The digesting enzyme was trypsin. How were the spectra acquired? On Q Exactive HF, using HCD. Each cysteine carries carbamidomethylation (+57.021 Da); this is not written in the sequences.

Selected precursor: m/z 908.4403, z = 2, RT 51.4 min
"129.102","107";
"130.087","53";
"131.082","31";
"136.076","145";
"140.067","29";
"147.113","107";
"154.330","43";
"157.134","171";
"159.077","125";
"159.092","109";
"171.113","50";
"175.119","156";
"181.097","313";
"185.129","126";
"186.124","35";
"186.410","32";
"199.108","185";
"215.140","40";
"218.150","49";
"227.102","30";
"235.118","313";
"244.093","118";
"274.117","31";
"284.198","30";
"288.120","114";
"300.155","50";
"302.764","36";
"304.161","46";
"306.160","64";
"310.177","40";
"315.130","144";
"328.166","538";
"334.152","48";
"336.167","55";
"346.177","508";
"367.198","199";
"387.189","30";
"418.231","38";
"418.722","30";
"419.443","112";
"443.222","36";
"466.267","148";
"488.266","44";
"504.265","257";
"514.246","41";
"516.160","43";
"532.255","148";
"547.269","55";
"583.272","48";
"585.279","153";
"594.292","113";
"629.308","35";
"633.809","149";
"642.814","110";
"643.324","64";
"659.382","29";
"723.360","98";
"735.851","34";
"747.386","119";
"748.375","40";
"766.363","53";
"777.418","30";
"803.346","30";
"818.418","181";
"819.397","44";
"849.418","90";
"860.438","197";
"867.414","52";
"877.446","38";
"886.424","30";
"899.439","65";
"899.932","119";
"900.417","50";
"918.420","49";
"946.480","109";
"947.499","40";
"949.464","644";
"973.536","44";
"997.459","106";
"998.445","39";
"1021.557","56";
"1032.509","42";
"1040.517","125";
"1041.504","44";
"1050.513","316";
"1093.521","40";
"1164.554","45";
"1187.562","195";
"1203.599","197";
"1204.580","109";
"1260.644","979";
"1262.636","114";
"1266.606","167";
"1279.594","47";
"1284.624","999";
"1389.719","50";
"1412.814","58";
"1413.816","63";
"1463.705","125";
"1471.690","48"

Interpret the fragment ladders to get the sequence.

For precursor m/z 908.4403 and charge 2+: neutral mass 1814.866 Da.

y series read C-terminus first; origin at water plus a proton (19.018):
y1 147.113: +128.095 = K
y2 310.177: +163.064 = Y
y3 367.198: +57.021 = G
y4 466.267: +99.069 = V
y6 723.360: +257.093 = a gap, perhaps C(+57.02) + P, or E + Q
y8 949.464: +226.104 = a gap, perhaps E + P
y9 1050.513: +101.049 = T
y10 1187.562: +137.049 = H
y11 1284.624: +97.062 = P
Subtract the last y ion from the whole peptide (MH+): 531.25 = an unread stretch

Reading from the N-terminal end, the b series starts at a proton (1.007):
b2 199.108: +198.101 = a gap, perhaps P + T
b3 346.177: +147.069 = F
b4 532.255: +186.078 = W
b5 629.308: +97.053 = P
b6 766.363: +137.055 = H
b7 867.414: +101.051 = T
b9 1093.521: +226.107 = a gap, perhaps E + P

These singly charged ions give only part of the sequence: [gap 198.101]FWPHT[gap 226.107][gap 257.093]VGYK.

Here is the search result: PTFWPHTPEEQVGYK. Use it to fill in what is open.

- PT: calculated 198.100, observed 198.101
- PE: calculated 226.095, observed 226.107
- EQ: calculated 257.101, observed 257.093
Peptide mass: 1814.863 Da (calculated).

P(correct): 0.99
Identified fragments: 129.10: y1-H2O+, 130.09: y1-NH3+, 136.08: immonium Y, 147.11: y1+, 159.09: immonium W, 171.11: a2+, 181.10: b2-H2O+, 199.11: b2+, 227.10: internal PE, 235.12: internal PH, 310.18: y2+, 328.17: b3-H2O+, 336.17: internal PHT, 346.18: b3+, 367.20: y3+, 466.27: y4+, 504.27: a4+, 514.25: b4-H2O+, 532.26: b4+, 583.27: internal PEEQV, 585.28: y10-H2O++, 594.29: y10++, 629.31: b5+, 633.81: y11-H2O++, 642.81: y11++, 723.36: y6+, 735.85: y12++, 766.36: b6+, 867.41: b7+, 899.44: precursor-H2O++, 899.93: precursor-NH3++, 949.46: y8+, 1032.51: y9-H2O+, 1050.51: y9+, 1093.52: b9+, 1187.56: y10+, 1266.61: y11-H2O+, 1284.62: y11+